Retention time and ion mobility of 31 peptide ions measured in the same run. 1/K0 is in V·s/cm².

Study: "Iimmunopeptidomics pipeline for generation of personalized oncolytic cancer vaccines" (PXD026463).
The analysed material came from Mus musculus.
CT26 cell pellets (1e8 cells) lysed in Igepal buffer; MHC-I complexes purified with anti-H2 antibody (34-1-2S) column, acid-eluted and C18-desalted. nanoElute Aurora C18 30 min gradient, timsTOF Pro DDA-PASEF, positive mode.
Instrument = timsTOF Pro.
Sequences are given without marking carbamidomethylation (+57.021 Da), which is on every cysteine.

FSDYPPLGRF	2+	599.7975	22.6	0.938
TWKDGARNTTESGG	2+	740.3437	3.7	1.002
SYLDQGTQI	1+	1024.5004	19.5	1.226
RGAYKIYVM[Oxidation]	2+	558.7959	11.9	0.927
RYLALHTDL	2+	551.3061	16.9	0.925
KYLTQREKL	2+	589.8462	9.2	0.961
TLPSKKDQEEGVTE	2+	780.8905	9.7	1.080
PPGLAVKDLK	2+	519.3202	17.0	0.909
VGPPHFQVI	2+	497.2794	20.9	0.858
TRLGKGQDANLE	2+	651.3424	9.6	0.971
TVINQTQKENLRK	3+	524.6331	3.8	0.836
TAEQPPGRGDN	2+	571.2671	0.9	0.866
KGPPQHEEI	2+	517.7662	3.5	0.852
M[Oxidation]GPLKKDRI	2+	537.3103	1.2	0.896
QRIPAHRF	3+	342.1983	9.7	0.715
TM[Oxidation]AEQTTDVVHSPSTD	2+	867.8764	12.9	1.093
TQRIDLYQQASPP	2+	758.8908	17.1	1.050
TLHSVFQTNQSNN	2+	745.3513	14.2	1.033
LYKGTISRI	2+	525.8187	15.2	0.907
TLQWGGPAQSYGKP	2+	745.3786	17.6	1.040
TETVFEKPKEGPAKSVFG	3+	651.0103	16.2	0.908
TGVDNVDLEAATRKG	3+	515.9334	14.4	0.815
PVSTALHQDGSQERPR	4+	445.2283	9.4	0.832
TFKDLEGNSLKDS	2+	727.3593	14.0	1.042
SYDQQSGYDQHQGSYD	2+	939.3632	11.9	1.130
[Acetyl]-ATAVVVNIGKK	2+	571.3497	18.2	0.937
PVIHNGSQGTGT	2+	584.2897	8.5	0.910
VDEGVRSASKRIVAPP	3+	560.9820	14.5	0.878
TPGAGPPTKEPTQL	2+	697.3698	14.1	1.002
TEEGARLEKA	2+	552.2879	3.2	0.893
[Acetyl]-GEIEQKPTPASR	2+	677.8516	11.4	1.010